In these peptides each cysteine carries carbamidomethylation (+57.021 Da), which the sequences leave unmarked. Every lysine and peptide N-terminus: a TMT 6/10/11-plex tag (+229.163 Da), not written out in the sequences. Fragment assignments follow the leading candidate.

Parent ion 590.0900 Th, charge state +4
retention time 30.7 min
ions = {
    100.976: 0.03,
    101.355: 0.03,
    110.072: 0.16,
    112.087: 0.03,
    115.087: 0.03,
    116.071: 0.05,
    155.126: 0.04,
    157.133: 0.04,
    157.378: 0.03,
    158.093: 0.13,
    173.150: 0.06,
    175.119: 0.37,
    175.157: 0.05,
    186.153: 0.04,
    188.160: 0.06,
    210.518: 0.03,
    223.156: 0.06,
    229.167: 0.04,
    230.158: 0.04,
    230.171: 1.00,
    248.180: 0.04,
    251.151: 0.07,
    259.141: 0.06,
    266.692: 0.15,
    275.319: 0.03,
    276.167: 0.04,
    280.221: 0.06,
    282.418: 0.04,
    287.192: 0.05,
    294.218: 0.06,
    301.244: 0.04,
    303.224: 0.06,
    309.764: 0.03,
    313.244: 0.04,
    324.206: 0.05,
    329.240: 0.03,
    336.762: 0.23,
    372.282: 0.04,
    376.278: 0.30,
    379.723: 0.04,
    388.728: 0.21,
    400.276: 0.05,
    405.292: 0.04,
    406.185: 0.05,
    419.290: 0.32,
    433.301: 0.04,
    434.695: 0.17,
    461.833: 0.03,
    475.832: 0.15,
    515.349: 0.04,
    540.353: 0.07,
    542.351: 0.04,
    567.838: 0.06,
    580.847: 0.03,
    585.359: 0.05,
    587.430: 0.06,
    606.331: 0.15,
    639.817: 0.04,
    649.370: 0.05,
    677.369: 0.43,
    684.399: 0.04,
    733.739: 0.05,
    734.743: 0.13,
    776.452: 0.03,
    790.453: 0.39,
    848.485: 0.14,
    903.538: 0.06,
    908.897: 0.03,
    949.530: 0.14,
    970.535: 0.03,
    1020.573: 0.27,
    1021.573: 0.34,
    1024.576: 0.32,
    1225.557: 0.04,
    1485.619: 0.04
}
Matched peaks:
- Imm-H, 110.07
- Imm-R-NH3, 112.09
- tag ion, 230.17
- y2++, 266.69
- b1++, 294.22
- y3++, 324.21
- y1, 376.28
- y4-H2O++, 379.72
- y4++, 388.73
- b3++, 419.29
- b4++, 475.83
- y2-NH3, 515.35
- b5++, 540.35
- b1, 587.43
- y8++, 639.82
- b7++, 684.40
- y4, 776.45
Top candidate: KIHLECQVDEDRK - confident
Monoisotopic mass: 2356.3141 Da
Precursor error: +7.1 ppm
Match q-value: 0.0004
Taxon: Mus musculus

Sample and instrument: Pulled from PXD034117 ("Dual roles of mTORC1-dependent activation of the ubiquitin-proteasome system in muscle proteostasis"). Biological source: Mus musculus. Recorded for this sample: material: skeletal muscle. The sample was digested using trypsin. Tandem mass spectra were obtained on Q Exactive HF.